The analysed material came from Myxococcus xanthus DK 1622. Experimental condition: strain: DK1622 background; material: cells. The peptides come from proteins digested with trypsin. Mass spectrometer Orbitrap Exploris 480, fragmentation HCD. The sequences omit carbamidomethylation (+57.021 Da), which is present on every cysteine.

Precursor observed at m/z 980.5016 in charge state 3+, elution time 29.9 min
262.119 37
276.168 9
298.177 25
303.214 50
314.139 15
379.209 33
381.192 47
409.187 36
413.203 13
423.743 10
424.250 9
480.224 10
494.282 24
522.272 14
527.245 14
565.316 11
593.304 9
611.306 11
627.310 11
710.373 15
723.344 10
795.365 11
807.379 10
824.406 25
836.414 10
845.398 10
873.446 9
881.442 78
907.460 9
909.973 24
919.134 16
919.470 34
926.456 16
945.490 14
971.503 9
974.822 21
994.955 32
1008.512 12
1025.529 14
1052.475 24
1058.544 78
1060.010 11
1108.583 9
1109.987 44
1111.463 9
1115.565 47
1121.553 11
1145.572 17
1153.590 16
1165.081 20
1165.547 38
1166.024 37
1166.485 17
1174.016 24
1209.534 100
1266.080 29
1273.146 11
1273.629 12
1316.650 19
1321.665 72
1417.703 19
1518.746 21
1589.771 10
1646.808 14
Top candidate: SPLPSEVNPEAPSGLDQLFDKATQDKR, probability 90%
Modified residues: none | Elemental formula: C127H203N35O45 | Calculated mass: 2938.4672 Da | Precursor mass error: +5.4 ppm | Intensity explained: 43% | Bond coverage: 11 of 26 | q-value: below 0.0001 | Protein: Serine-threonine protein kinase (MXAN_1088, Q1DDC5) | Organism: Myxococcus xanthus | Observed mass: 2938.483 Da | Order not fixed by the main ion series: S1-P2, S5-E6, P9-E10, P12-L18, F19-D20, K21-D25, K26-R27
Labelled peaks:
y2: 303.214
y7^2: 423.743
y9: 1108.583
y16^2: 909.973
y17^2: 945.490
y19^2: 1058.544
y20^2: 1115.565
y21^2: 1165.081
y23^2: 1273.146
y24^2: 1321.665
y24^3: 881.442
y25^3: 919.134
b3: 298.177
b6: 611.306
b7: 710.373
b8: 824.406
b11: 1121.553
y26-18^2: 1417.703
b6-18: 593.304
b8-17: 807.379
parent-17^3: 974.822
internal PSEV: 413.203
internal PSEVN: 527.245
y25^3 isotope: 919.470
Looks chimeric with: GFGFIAQDDGGADVFCHHTAIQTDGFR, 3+, precursor 980.44. Ions: b3 262.119, y3 379.209, b4 409.187, b5 522.272, y6 723.344, y8 907.460, y9 1008.512, y10 1145.572